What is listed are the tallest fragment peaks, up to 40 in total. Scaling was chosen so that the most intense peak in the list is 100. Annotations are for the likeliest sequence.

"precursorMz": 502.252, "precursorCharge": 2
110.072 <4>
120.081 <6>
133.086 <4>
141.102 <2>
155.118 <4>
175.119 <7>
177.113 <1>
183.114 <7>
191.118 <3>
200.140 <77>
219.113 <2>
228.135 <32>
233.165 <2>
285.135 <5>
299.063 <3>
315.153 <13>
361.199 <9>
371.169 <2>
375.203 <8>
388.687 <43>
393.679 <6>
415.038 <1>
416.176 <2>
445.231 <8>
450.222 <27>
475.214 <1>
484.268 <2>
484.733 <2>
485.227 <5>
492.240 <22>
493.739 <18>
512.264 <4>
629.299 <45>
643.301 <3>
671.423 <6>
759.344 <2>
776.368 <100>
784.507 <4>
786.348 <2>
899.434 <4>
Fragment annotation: 175.119 [y1 +R], 361.199 [y2 +W], 492.240 [y3 +M], 629.299 [y4 +H], 315.153 [y4 2+], 776.368 [y5 +F], 388.687 [y5 2+], 445.231 [y6 2+ +I], 228.135 [b2 +NI], 375.203 [b3 +F], 512.264 [b4 +H], 643.301 [b5 +M], 475.214 [y3-NH3], 759.344 [y5-NH3], 200.140 [a2], 484.268 [a4], 493.739 [parent-NH3 2+], 285.135 [int. FH], 416.176 [int. FHM], 110.072 [immonium H], 120.081 [immonium F]
Proposed peptide: NIFHMWR - 99%
Modified residues: none | Elemental formula: C47H66N14O9S | Matched intensity: 82% | Cleavages seen: 6 of 6 | Protein match: Transmembrane emp24 domain-containing protein 6 (TMED6, Q8WW62) | Taxon: Homo sapiens | Neutral mass: 1002.489 Da | Order not shown by the fragments: none

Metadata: Sample origin: Homo sapiens. Fragmentation by HCD.